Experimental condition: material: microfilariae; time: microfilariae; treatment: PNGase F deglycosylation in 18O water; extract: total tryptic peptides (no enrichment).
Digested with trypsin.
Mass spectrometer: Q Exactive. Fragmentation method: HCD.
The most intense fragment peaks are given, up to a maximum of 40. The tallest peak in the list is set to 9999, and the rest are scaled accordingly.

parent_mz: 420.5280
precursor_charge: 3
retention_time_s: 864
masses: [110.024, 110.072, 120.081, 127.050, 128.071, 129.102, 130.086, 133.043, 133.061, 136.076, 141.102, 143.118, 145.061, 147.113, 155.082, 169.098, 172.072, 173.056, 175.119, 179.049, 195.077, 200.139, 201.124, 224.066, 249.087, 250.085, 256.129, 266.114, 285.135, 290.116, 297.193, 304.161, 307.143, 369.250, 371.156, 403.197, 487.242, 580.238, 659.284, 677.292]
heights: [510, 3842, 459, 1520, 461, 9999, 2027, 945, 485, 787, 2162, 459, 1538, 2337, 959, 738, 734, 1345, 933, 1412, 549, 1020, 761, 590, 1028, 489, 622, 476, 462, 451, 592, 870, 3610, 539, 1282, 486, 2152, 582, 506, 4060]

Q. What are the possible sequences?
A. DGNPAKPGTDC(+57.02)K - high

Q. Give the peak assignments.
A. 147.113 y1 | 307.143 y2 | 580.238 y5 | 677.292 y6 | 403.197 y7++ | 487.242 y9++ | 173.056 b2 | 129.102 y1-H2O | 130.086 y1-NH3 | 290.116 y2-NH3 | 659.284 y6-H2O | 145.061 a2 | 256.129 PGT internal | 297.193 PAK internal | 371.156 PGTD internal | 133.043 C(cam) immonium

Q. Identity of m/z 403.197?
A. Identity of m/z 403.197: y7++ - the last 7 residues (KPGTDCK), charge 2+.